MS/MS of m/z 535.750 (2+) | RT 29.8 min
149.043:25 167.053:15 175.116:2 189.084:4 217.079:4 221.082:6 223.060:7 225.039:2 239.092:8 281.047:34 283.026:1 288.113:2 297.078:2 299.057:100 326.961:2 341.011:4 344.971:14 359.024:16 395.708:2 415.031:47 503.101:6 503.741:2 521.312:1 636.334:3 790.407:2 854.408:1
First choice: SEAM[+15.9949]DAFKR, probability 0.90
Elemental formula: C44H71N13O16S
Residues the ladder does not order: S1-E2, A6-K8
Marked peaks:
ion	m/z
y1	175.116
y4	521.312
y5	636.334
y7	854.408
b2	217.079
b3	288.113
y7-CH4SO	790.407
a2	189.084
parent-CH4SO^2	503.741

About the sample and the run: Sample conditions: organism: Nicotiana benthamiana. The digestion used trypsin. Mass spectrometer Orbitrap Exploris 480, fragmentation HCD.